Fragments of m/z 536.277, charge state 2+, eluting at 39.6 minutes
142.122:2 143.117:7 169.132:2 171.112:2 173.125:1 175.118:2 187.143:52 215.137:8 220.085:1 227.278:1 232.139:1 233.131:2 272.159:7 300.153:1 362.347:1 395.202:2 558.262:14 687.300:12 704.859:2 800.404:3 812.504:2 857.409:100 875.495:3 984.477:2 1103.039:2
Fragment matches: 175.118 y1 +R, 232.139 y2 +G, 395.202 y3 +Y, 558.262 y4 +Y, 687.300 y5 +E, 857.409 y7 +GL, 215.137 b2 +TI, 272.159 b3 +G, 187.143 a2, 143.117 int. IG-CO, 171.112 int. IG, 300.153 int. GLE
Proposed sequence: TIGLEYYGR
Reliability: 99%
PTMs: none; Theoretical neutral mass: 1070.5397 Da; Share of listed intensity explained: 90%; Bond coverage: 7 of 8; Precursor neutral mass: 1070.539 Da; Peptide ends: one end was not made by the enzyme; Residues the ladder does not order: T1-I2

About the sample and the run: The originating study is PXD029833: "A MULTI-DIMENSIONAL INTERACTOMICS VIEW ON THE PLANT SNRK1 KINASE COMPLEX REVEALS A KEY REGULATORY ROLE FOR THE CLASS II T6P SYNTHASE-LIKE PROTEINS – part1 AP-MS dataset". Sample from Arabidopsis thaliana. Cleaved with trypsin.